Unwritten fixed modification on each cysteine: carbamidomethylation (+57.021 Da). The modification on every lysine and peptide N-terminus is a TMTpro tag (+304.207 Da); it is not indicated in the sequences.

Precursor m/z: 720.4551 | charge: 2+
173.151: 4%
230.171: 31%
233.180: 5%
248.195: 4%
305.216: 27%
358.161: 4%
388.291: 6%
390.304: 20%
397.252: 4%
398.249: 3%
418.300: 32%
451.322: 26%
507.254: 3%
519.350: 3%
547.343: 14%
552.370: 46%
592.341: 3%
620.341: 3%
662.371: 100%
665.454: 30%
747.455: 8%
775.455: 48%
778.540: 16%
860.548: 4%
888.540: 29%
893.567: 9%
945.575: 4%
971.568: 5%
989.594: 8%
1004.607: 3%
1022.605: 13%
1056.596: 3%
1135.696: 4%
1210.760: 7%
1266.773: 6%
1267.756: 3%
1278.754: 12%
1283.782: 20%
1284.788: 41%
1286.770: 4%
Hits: {"IEDIITK": "50%", "IEDLITK": "50%"}
The sequence fits with Ile and with Leu.
Observed mass: 1438.896 Da
Fragment ions (best match): tag ion (305.22) | internal-EDI (358.16) | a1+ (390.30) | b1+ (418.30) | y1+ (451.32) | a2+ (519.35) | b2+ (547.34) | y2+ (552.37) | b3+ (662.37) | y3+ (665.45) | b4+ (775.46) | y4+ (778.54) | a5+ (860.55) | b5+ (888.54) | y5+ (893.57) | b6-H2O+ (971.57) | b6+ (989.59) | y6-H2O+ (1004.61) | y6+ (1022.61)

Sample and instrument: This one is from Mus musculus. The sample: material: medial prefrontal cortex. enzyme=trypsin. The instrument used was Orbitrap Fusion Lumos.